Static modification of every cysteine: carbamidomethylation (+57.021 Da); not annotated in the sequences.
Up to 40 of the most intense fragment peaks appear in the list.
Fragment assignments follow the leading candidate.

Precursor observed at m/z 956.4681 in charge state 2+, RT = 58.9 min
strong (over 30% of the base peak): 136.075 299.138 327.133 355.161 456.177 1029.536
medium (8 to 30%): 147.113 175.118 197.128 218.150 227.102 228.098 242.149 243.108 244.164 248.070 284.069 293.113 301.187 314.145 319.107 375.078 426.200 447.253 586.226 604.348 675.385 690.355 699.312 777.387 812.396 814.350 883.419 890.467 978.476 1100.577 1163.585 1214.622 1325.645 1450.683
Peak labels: 147.113 = y1 +K | 218.150 = y2 +A | 604.348 = y5 +CLL | 675.385 = y6 +A | 1029.536 = y9 +PEQ | 1100.577 = y10 +A | 1214.622 = y11 +N | 327.133 = b2 +YY | 456.177 = b3 +E | 1325.645 = y12-NH3 | 299.138 = a2 | 227.102 = int(PE) | 242.149 = int(IQ) | 243.108 = int(QN) | 293.113 = int(YE) | 314.145 = int(QNA) | 355.161 = int(PEQ) | 426.200 = int(APEQ) | 586.226 = int(PEQAC) | 699.312 = int(PEQACL) | 136.075 = immonium Y
Candidates, best first:
  YYEIQNAPEQACLLAK picked at isotope +1 (confidence 0.90)
Modifications: only the fixed ones; Theoretical neutral mass: 1909.9244 Da; Bond coverage: 9 of 15; Protein's organism: Homo sapiens; Observed mass: 1910.922 Da (M+1 peak); Stretches of unproven order: I4-Q5, P8-Q10, C12-L14

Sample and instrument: Organism(s): Homo sapiens. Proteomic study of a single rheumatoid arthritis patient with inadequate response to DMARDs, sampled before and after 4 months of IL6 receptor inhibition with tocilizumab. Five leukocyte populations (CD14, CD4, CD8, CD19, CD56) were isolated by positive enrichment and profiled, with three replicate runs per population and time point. Recorded for this sample: clinical group: rheumatoid arthritis; material: CD56+ NK cells; method: LC-MS/MS Q Exactive. Fragmented using HCD.